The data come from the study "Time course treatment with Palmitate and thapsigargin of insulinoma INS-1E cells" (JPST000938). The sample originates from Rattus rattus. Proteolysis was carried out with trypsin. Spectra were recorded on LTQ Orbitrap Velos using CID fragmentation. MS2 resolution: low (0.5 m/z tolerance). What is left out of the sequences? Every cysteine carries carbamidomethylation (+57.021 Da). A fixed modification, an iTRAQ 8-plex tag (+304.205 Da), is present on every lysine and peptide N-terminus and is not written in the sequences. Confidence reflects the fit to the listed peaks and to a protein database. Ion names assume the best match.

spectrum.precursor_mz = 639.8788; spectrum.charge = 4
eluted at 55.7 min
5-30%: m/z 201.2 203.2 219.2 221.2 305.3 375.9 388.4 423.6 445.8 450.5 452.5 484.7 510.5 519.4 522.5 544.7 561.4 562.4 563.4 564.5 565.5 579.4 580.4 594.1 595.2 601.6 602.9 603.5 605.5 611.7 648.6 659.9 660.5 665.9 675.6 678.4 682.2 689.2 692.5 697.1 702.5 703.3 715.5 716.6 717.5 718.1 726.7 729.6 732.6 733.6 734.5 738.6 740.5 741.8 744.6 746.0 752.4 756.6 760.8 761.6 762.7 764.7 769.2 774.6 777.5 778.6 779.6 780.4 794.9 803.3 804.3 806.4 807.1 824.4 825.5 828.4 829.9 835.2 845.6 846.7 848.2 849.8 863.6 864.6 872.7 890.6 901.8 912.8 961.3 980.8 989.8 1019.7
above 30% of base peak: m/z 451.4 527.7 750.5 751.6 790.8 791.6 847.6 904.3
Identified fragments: y1 (451.4), y2 (579.4), y4 (750.5), y4++ (375.9), y5 (863.6), b2 (519.4), b4 (777.5), b7++ (726.7), b8++ (790.8), b9++ (847.6), b10++ (904.3), b11++ (961.3), b12++ (989.8), y2-NH3 (562.4), y4-H2O (732.6), y5-H2O (845.6), b12-H2O++ (980.8), b6 or y12++ (1019.7), y1 iso1 (452.5), y2-NH3 iso1 (563.4), y2 iso1 (580.4), b4 iso1 (778.6), y5 iso1 (864.6)
Best hit: TIEELEKELLNGQK
Chance of being right: 99%
Mods: only the fixed ones
Theoretical neutral mass: 2555.4938 Da
Backbone bonds with an ion: 9 of 13
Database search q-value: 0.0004
Observed mass: 2555.486 Da
Residues the ladder does not order: T1-I2, L5-K7